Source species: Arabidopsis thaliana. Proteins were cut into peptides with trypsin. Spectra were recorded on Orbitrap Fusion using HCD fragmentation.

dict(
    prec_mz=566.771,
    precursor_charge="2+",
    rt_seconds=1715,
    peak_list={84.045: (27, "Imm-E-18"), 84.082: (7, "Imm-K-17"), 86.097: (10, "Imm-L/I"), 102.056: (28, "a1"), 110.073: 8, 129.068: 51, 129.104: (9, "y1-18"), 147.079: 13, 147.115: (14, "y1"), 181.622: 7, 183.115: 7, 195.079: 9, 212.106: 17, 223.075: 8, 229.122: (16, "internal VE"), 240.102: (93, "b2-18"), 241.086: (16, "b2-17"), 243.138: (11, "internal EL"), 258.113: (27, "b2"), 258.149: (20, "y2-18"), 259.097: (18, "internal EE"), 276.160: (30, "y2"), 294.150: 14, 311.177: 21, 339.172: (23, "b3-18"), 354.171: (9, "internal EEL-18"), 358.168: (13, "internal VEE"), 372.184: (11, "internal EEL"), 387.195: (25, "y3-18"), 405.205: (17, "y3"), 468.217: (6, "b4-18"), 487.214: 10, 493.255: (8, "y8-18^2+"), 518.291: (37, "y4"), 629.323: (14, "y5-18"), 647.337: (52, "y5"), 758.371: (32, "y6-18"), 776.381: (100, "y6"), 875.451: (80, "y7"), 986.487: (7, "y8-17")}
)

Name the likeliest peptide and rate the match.
EQVEELEEK
P(correct): 99%